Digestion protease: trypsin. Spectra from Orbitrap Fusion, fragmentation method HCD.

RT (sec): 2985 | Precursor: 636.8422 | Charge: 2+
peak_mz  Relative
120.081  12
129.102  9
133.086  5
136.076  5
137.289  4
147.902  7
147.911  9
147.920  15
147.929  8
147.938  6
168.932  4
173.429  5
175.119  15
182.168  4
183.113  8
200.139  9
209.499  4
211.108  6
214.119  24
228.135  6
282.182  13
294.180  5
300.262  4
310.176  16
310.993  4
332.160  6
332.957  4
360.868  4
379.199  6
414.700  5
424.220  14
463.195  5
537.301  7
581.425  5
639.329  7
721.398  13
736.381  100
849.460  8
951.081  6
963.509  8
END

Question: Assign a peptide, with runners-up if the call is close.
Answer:
1) (-17.03)-QVVNIPSFMVR [firm, 99%]

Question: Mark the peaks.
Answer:
175.119	y1
639.329	y5
736.381	y6
849.460	y7
963.509	y8
211.108	b2
310.176	b3
424.220	b4
537.301	b5
183.113	a2
282.182	a3
200.139	internal NI-CO
214.119	internal VN
228.135	internal NI
332.160	internal PSF
120.081	Imm-F

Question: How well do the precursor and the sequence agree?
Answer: Theoretical m/z 636.8421; mass error +0.2 ppm.